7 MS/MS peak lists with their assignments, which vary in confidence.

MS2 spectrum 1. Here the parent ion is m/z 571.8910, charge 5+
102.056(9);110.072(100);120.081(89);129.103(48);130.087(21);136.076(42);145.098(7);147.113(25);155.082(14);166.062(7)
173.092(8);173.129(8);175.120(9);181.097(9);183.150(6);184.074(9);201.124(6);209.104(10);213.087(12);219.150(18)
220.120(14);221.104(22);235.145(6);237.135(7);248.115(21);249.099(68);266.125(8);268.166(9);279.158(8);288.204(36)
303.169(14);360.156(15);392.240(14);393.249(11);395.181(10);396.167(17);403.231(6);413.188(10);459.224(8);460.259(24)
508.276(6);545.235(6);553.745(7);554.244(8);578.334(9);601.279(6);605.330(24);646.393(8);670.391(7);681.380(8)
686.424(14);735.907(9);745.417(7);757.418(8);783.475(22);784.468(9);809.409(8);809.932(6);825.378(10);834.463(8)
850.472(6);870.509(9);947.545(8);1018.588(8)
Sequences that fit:
1. QHFPGFEHGSIFSEVHALTKPDFVK at M+1 (highly likely, 90%)
Explained peaks: 147.113 = y1 +K, 393.249 = y3 +FV, 508.276 = y4 +D, 605.330 = y5 +P, 303.169 = y5++, 834.463 = y7 +TK, 947.545 = y8 +L, 1018.588 = y9 +A, 578.334 = y10++ +H, 735.907 = y13++ +SEV, 266.125 = b2 +QH, 413.188 = b3 +F, 129.103 = y1-H2O, 130.087 = y1-NH3, 248.115 = b2-H2O, 249.099 = b2-NH3, 395.181 = b3-H2O, 396.167 = b3-NH3, 825.378 = b7-H2O, 553.745 = b10-H2O++, 554.244 = b10-NH3++, 155.082 = internal PG, 173.129 = internal SI-CO, 201.124 = internal SI, 209.104 = internal HA, 213.087 = internal PD, 237.135 = internal VH, 360.156 = internal PDF, 459.224 = internal PDFV, 102.056 = imm(E), 110.072 = imm(H), 120.081 = imm(F)

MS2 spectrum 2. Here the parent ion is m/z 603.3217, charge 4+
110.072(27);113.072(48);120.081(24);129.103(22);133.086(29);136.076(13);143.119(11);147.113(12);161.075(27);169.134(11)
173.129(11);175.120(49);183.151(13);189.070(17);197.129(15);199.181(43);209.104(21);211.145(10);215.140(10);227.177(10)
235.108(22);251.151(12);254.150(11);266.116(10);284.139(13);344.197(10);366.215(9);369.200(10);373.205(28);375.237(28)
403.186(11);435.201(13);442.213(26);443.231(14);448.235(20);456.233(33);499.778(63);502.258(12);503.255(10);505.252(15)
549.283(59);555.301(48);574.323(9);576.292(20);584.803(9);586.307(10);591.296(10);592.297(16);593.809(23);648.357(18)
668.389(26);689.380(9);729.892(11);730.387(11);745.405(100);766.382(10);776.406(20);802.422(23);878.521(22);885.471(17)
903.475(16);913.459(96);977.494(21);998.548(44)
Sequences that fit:
1. AHGHVKPWFQGGQTPLIVSHGR at M+1 (highly likely, 90%)
Explained peaks: 175.120 = y1 +R, 369.200 = y3 +HG, 456.233 = y4 +S, 555.301 = y5 +V, 668.389 = y6 +I, 878.521 = y8 +PL, 209.104 = b2 +AH, 403.186 = b4 +GH, 502.258 = b5 +V, 766.382 = b14++, 574.323 = y11-NH3++, 448.235 = b8-H2O++, 110.072 = imm(H), 120.081 = imm(F)
Another precursor seems to contribute: YAASISKKPMKGMLTGPVTC(cam)LR [z=4] - 235.108 = b2, 549.283 = y4, 745.405 = y6, 802.422 = y7, 903.475 = y8

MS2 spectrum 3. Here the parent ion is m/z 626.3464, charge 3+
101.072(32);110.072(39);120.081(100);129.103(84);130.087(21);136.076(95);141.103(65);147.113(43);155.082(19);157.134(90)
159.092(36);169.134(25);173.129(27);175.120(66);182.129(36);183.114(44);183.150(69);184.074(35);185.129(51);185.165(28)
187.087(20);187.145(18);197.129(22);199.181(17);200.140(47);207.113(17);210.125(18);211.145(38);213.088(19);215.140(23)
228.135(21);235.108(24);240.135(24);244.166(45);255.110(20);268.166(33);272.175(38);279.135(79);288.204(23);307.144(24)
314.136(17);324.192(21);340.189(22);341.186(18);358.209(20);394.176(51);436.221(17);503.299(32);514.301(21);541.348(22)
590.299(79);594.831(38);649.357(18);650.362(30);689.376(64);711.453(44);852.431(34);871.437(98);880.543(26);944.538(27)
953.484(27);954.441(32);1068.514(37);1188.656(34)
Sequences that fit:
1. QVLAYLPENHGIVGIPR at M+1 (more likely than not, 70%)
2. something unlisted (less likely, 30%)
Explained peaks: 175.120 = y1 +R, 272.175 = y2 +P, 541.348 = y5 +VGI, 711.453 = y7 +GI, 1188.656 = y11, 594.831 = y11++, 228.135 = b2 +QV, 210.125 = b2-H2O, 324.192 = b3-NH3, 101.072 = a1, 200.140 = a2, 268.166 = internal GIP, 340.189 = internal LPE, 110.072 = imm(H), 136.076 = imm(Y)

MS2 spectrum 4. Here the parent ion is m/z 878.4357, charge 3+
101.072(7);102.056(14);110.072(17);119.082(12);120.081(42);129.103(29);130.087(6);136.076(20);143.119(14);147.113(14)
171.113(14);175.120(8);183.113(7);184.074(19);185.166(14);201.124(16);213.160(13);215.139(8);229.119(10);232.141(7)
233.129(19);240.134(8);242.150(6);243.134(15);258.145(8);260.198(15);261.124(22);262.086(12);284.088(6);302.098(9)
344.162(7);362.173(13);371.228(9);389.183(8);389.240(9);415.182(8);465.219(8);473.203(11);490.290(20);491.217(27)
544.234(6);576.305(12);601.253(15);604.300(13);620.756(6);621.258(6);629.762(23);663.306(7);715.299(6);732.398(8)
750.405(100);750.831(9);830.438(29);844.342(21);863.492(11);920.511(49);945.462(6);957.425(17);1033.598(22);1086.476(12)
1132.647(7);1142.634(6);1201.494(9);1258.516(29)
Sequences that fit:
1. FGVHC(cam)NELEDGIEVIGIPYTELK at M+1 (almost certain, 99%)
Explained peaks: 147.113 = y1 +K, 260.198 = y2 +L, 389.240 = y3 +E, 490.290 = y4 +T, 750.405 = y6 +PY, 863.492 = y7 +I, 920.511 = y8 +G, 1033.598 = y9 +I, 601.253 = b5, 715.299 = b6 +N, 844.342 = b7 +E, 957.425 = b8 +L, 1086.476 = b9 +E, 1201.494 = b10 +D, 1258.516 = b11 +G, 629.762 = b11++, 750.831 = b13++ +IE, 129.103 = y1-H2O, 130.087 = y1-NH3, 371.228 = y3-H2O, 732.398 = y6-H2O, 620.756 = b11-H2O++, 143.119 = internal GI-CO, 171.113 = internal GI, 185.166 = internal VI-CO, 201.124 = internal EV-CO, 213.160 = internal VI, 215.139 = internal EL-CO, 229.119 = internal EV, 233.129 = internal PY-CO, 243.134 = internal EL, 261.124 = internal PY, 284.088 = internal EDG-H2O, 302.098 = internal EDG, 344.162 = internal PYT-H2O, 362.173 = internal PYT, 415.182 = internal LEDG, 491.217 = internal PYTE, 604.300 = internal PYTEL, 102.056 = imm(E), 110.072 = imm(H), 120.081 = imm(F), 136.076 = imm(Y), 621.258 = b11-H2O++ M+1

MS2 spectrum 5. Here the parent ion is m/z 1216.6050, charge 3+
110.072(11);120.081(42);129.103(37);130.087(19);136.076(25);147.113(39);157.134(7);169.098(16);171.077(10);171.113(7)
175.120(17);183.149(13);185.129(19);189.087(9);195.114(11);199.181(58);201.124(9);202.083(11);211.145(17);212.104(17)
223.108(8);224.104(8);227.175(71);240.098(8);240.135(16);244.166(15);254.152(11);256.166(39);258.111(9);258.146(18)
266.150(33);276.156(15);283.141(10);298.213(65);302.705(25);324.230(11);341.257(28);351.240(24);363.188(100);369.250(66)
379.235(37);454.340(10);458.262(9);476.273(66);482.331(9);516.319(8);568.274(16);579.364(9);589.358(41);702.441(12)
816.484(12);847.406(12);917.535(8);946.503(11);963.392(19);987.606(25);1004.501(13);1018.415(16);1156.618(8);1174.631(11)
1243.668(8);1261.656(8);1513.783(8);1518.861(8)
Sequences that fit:
1. LLAAIFTTRPTSFVENSSTSYSS(ph)STTNLLLSEK at M+2 (less likely, 35%)
2. LLAAIFTTRPTSFVENSSTSYSSS(ph)TTNLLLSEK at M+2 (less likely, 30%)
3. LLAAIFTTRPTSFVENSSTSYSSST(ph)TNLLLSEK at M+2 (less likely, 10%)
4. LLAAIFTTRPTSFVENSSTSYS(ph)SSTTNLLLSEK at M+2 (less likely, 10%)
5. something unlisted (less likely, 15%)
Localization is not certain.
Explained peaks, assuming the first: 147.113 = y1 +K, 276.156 = y2 +E, 363.188 = y3 +S, 476.273 = y4 +L, 589.358 = y5 +L, 702.441 = y6 +L, 816.484 = y7 +N, 917.535 = y8 +T, 227.175 = b2 +LL, 298.213 = b3 +A, 369.250 = b4 +A, 482.331 = b5 +I, 987.606 = b9, 1518.861 = b14, 129.103 = y1-H2O, 130.087 = y1-NH3, 258.146 = y2-H2O, 458.262 = y4-H2O, 1174.631 = y11-H3PO4, 1261.656 = y12-H3PO4, 351.240 = b4-H2O, 199.181 = a2, 341.257 = a4, 454.340 = a5, 157.134 = internal LA-CO, 171.077 = internal TS-H2O, 185.129 = internal LA, 189.087 = internal TS, 201.124 = internal LS, 202.083 = internal NS, 256.166 = internal LAA, 120.081 = imm(F), 136.076 = imm(Y)

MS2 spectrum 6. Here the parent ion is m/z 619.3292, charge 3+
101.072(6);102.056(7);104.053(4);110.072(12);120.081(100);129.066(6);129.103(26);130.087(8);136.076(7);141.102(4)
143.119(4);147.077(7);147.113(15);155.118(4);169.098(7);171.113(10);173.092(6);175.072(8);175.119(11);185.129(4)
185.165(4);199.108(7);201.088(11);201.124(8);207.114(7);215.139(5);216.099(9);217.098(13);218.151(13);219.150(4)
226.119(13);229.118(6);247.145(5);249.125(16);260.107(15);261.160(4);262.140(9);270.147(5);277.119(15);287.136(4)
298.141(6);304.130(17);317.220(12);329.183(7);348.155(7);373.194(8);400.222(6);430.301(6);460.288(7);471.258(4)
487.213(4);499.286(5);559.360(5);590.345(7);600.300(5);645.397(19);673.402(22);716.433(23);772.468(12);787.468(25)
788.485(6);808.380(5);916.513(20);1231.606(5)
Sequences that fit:
1. TPAEIEEAN(deam)KVNVATLR (more likely than not, 80%)
2. TPAEIEEANKVNVATLR at M+1 (less likely, 10%)
The 1 Da shift has two readings: isotope or deamidation.
Explained peaks, assuming the first: 175.119 = y1 +R, 460.288 = y4 +ATL, 559.360 = y5 +V, 673.402 = y6 +N, 772.468 = y7 +V, 199.108 = b2 +TP, 270.147 = b3 +A, 171.113 = a2, 102.056 = imm(E)

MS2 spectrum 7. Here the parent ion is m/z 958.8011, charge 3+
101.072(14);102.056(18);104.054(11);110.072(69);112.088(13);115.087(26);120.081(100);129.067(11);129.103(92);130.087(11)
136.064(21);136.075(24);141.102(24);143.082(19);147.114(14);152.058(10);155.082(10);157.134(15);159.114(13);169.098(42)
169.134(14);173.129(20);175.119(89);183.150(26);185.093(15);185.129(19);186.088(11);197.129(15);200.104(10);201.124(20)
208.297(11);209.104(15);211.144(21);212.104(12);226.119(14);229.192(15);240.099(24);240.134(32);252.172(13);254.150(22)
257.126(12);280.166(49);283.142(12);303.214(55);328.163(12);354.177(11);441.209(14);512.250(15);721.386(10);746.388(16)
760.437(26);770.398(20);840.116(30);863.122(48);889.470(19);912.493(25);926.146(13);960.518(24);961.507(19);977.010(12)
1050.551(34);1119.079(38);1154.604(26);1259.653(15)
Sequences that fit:
1. TSS(ph)PLAHFESRPLVSSHAESGLAEKR at M+1 (about even, 55%)
2. TS(ph)SPLAHFESRPLVSSHAESGLAEKR at M+1 (less likely, 20%)
3. T(ph)SSPLAHFESRPLVSSHAESGLAEKR at M+1 (less likely, 15%)
Localization is not certain.
Explained peaks, assuming the first: 175.119 = y1 +R, 303.214 = y2 +K, 760.437 = y7, 889.470 = y8 +E, 960.518 = y9 +A, 912.493 = y17++, 977.010 = y18++ +E, 1050.551 = y19++ +F, 1119.079 = y20++ +H, 1154.604 = y21++ +A, 1259.653 = y23++ +PL, 840.116 = y23+++, 102.056 = imm(E), 110.072 = imm(H), 112.088 = imm(R-NH3), 120.081 = imm(F)

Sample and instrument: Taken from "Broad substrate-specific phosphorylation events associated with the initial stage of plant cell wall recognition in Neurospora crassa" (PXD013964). Source species: Neurospora crassa. Proteins were proteolysed with trypsin. The mass spectrometer used for acquisition was Q Exactive.